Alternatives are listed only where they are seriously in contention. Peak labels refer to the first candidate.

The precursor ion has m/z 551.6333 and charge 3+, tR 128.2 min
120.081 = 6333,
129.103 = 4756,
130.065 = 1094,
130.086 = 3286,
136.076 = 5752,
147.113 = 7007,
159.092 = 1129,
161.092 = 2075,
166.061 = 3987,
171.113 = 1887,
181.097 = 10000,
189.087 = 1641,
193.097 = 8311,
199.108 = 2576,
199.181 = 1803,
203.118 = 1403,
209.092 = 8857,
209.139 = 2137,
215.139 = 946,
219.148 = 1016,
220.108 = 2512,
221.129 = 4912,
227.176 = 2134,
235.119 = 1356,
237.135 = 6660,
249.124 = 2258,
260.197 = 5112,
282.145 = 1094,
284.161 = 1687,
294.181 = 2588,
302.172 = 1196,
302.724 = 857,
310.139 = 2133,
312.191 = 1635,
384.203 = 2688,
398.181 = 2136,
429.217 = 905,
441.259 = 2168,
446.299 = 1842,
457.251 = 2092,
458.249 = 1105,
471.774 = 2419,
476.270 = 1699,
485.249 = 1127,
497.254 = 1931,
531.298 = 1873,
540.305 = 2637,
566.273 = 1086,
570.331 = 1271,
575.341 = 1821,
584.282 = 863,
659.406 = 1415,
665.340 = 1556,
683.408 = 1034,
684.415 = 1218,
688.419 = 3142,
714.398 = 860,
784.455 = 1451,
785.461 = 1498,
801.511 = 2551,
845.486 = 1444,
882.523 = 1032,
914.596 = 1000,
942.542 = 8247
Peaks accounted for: y(1)+ at 147.113, y(2)+ at 260.197, y(4)+ at 446.299, y(6)+ at 659.406, y(7)+ at 845.486, y(8)+ at 942.542, y(8)++ at 471.774, y(9)++ at 540.305, y(1)-H2O+ at 129.103, y(1)-NH3+ at 130.086, y(4)-NH3++ at 215.139, y(9)-H2O++ at 531.298, b(2)-H2O+ at 209.092, b(3)-H2O+ at 310.139, a(2)+ at 199.108, internal FVH at 384.203, internal PWN at 398.181, internal TFVH at 485.249, internal PWNV at 497.254, internal PWNVS at 584.282, imm. F at 120.081, imm. W at 159.092
Ranking:
#1 EPTFVHPWNVSVLK (confidence 0.99)
Mods: none; Formula: C79H117N19O20; Calculated mass: 1651.8722 Da; Precursor mass error: +3.5 ppm; Explained intensity: 42%; Bonds covered: 7 of 13; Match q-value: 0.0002; From protein: WD_REPEATS_REGION domain-containing protein (CELE_F46C5.9, G5EFD7); Taxon: Caenorhabditis elegans; Neutral mass: 1651.878 Da
Looks chimeric with: TSLLLVSELK (2+), giving b(2)+ at 189.087, b(3)+ at 302.172, y(4)+ at 476.270, y(5)+ at 575.341, y(7)+ at 801.511, y(8)+ at 914.596

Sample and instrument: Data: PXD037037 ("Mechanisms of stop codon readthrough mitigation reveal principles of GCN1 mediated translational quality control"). The study's record names Caenorhabditis elegans and Homo sapiens. The digest was prepared with trypsin. How were the spectra acquired? On Q Exactive HF, using HCD.